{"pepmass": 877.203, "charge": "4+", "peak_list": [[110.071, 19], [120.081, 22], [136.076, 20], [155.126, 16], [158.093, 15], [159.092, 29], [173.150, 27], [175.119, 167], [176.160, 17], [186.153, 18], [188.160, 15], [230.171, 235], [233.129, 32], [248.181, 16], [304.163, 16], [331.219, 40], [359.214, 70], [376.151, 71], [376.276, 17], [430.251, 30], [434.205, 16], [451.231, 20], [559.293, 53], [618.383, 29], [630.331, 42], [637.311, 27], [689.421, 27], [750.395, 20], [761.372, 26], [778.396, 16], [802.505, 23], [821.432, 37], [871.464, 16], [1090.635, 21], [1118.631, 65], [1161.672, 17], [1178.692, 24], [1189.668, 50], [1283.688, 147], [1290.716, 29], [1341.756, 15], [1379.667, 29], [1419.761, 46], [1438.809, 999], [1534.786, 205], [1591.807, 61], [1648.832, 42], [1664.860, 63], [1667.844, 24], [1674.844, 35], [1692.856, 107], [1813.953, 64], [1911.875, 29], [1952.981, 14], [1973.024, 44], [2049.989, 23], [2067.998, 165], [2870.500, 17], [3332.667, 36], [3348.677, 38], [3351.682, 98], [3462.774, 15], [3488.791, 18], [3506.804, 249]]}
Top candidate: (+229.16)-EAEAMK(+229.16)ATEDGTPYDPYK(+229.16)ALWFER
Match confidence: 99%
Close rivals: none found
Modifications: a TMT 6/10/11-plex tag on the N-terminus, a TMT 6/10/11-plex tag on K6 and a TMT 6/10/11-plex tag on K18; Molecular formula: C151[13C]12H244N33[15N]3O47S; Intensity explained: 75%; Bond coverage: 22 of 23; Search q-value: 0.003; Protein match: Oxysterol-binding protein 1 (OSBP, P22059); Position in protein: 751-774
Peak annotations: 175.119 [y1 +R], 304.163 [y2 +E], 451.231 [y3 +F], 637.311 [y4 +W], 750.395 [y5 +L], 821.432 [y6 +A], 1178.692 [y7 +K(+229.16)], 1341.756 [y8 +Y], 1438.809 [y9 +P], 1813.953 [y12 +PYD], 359.214 [b1 +(+229.16)-E], 430.251 [b2 +A], 559.293 [b3 +E], 630.331 [b4 +A], 761.372 [b5 +M], 1118.631 [b6 +K(+229.16)], 1189.668 [b7 +A], 1290.716 [b8 +T], 1419.761 [b9 +E], 1534.786 [b10 +D], 1591.807 [b11 +G], 1692.856 [b12 +T], 1952.981 [b14 +PY], 2067.998 [b15 +D], 158.093 [y1-17], 434.205 [y3-17], 1161.672 [y7-17], 1674.844 [b12-18], 2049.989 [b15-18], 331.219 [a1], 1090.635 [a6], 1664.860 [a12], 376.151 [int PYD], 618.383 [int PYK(+229.16)], 689.421 [int PYK(+229.16)A], 802.505 [int PYK(+229.16)AL], 120.081 [immonium F], 136.076 [immonium Y], 159.092 [immonium W], 230.171 [cleaved tag]

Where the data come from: The origin of the sample is Homo sapiens. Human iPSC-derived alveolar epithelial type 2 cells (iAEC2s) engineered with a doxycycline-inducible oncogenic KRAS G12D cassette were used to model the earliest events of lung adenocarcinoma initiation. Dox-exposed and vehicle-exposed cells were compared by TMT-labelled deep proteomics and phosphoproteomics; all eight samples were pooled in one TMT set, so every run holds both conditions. Conditions of this sample: strain: iPSC line with NKX2-1 GFP and SFTPC tdTomato reporters; material: iPSC-derived alveolar epithelial type 2 cells; genotype: doxycycline-inducible KRAS G12D in AAVS1; extract: whole proteome; tmt mix: doxycycline vs vehicle. Enzymatic digestion was performed using trypsin. MS/MS acquired on Q Exactive HF-X. Fragment peaks have been charge-reduced to 1+ wherever their charge could be determined.